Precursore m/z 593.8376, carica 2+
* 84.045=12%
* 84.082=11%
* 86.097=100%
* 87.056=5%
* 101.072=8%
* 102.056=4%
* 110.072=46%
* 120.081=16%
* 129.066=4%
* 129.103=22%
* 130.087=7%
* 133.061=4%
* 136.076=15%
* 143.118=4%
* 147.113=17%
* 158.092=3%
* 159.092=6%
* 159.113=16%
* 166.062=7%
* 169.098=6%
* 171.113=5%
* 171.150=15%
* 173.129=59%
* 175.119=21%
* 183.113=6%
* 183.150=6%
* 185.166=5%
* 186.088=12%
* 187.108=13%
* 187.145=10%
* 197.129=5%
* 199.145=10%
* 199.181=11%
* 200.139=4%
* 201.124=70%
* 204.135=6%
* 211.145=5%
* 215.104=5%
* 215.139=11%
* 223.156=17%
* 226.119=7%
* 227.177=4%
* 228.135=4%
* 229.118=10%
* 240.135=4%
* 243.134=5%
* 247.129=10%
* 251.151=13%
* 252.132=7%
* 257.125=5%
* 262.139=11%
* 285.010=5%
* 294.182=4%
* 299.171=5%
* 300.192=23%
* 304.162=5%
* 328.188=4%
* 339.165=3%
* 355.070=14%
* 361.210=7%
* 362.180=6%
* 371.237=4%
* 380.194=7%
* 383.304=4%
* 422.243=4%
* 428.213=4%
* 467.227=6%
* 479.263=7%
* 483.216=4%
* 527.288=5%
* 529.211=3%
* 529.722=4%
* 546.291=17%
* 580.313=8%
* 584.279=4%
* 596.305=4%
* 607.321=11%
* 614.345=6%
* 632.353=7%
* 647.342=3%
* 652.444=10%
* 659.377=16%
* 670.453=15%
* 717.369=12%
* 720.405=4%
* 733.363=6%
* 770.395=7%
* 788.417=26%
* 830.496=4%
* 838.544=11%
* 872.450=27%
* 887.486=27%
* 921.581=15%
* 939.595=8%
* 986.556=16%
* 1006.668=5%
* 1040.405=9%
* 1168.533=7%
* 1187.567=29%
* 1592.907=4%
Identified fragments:
mz,ion
84.045,immonium E-H2O
84.082,immonium K-NH3
86.097,immonium L/I
101.072,immonium Q
102.056,immonium E
129.103,y1-H2O
130.087,y1-NH3
147.113,y1
173.129,a2
183.113,b2-H2O
201.124,b2
262.139,y2
299.171,int LGQ
300.192,b3
328.188,int VVE
361.210,y3
428.213,int ELGQ
546.291,y5
659.377,y6
788.417,y7
887.486,y8
986.556,y9
Best match: SLVVELGQVDK (firm)
Monoisotopic mass: 1185.6605 Da
Cleavages seen: 8 of 10
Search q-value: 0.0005
From protein: Uncharacterized protein (SMACR_05423, A0A8S8ZIX9)
Residues: 280-290
Taxon: Sordaria macrospora

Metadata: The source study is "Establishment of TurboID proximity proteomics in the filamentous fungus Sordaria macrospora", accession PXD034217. Sample source (organism): Sordaria macrospora. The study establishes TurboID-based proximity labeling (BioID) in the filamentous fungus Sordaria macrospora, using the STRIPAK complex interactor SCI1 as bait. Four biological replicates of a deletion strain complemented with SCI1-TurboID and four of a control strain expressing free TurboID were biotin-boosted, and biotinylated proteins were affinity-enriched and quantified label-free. Experimental condition: material: mycelium; medium: Sordaria Westergaard's medium with 50 nM biotin and 40 mg/L arginine; time: 4 days growth; treatment: biotin boost 10 µM, 30 min; extract: biotin affinity purification (Strep-Tactin). The digesting enzyme was trypsin. Instrument = Q Exactive HF. These are deconvoluted peaks, so an ion of higher charge, the precursor included, can appear at its 1+ m/z.